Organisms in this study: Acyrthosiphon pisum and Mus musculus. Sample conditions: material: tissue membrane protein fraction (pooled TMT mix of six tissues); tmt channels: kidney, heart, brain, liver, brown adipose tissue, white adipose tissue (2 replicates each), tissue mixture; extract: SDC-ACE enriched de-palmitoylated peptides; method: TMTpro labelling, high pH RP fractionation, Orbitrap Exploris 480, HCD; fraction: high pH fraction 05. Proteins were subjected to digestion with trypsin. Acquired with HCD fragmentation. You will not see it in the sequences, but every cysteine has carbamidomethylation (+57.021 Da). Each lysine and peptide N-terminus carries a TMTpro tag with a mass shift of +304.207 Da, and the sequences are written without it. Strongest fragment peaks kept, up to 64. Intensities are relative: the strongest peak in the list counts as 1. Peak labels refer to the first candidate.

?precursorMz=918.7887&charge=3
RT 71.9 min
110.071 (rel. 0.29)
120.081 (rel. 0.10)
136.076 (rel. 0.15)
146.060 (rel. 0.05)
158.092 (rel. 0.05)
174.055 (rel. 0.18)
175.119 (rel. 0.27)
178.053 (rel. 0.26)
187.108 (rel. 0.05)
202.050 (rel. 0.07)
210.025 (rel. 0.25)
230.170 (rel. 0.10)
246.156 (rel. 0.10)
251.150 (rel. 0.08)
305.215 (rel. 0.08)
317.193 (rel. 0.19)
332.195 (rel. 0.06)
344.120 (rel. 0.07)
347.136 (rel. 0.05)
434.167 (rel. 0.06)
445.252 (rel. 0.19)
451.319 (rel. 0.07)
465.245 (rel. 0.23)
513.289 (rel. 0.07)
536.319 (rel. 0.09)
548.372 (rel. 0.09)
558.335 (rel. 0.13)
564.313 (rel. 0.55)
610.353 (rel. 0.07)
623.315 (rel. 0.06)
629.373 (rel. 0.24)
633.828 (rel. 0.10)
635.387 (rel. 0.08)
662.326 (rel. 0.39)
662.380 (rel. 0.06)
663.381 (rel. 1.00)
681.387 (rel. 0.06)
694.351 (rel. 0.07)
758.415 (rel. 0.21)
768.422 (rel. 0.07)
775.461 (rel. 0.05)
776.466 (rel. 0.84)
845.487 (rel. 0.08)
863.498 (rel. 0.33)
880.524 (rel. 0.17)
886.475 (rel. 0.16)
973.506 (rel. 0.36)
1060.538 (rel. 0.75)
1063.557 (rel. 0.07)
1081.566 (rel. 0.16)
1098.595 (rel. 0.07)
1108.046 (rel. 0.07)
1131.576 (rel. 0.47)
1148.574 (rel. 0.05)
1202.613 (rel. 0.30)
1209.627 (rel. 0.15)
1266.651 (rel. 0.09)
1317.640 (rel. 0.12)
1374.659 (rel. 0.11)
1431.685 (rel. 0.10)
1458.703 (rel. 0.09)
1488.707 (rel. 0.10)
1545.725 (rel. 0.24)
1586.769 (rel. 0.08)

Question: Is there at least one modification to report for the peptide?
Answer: Yes, report dioxidation on W6.

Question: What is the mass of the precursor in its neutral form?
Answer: Evaluating 3 × (m/z − 1.00728) gives 2753.344 Da.

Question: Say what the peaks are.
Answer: 175.119 [y1], 246.156 [y2], 317.193 [y3], 445.252 [y4], 558.335 [y5], 629.373 [y6], 758.415 [y7], 886.475 [y8], 973.506 [y9], 1060.538 [y10], 1131.576 [y11], 1202.613 [y12], 1317.640 [y13], 1374.659 [y14], 1431.685 [y15], 1488.707 [y16], 1545.725 [y17], 465.245 [b1], 564.313 [b2], 663.381 [b3], 776.466 [b4], 863.498 [b5], 1081.566 [b6], 1209.627 [b7], 1266.651 [b8], 158.092 [y1-17], 845.487 [b5-18], 1063.557 [b6-18], 536.319 [a2], 635.387 [a3], 347.136 [int. W(+31.99)Q], 434.167 [int. SW(+31.99)Q], 305.215 [whole tag]

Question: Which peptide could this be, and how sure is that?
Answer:
1. CVVLSW(+31.99)QGGGGDAASSQEALQAAR (confidence 90%)

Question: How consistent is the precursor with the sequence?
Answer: The mass error is +2.9 ppm, as the calculated m/z is 918.7861.

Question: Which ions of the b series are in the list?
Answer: b1, b2, b3, b4, b5, b6, b7 and b8.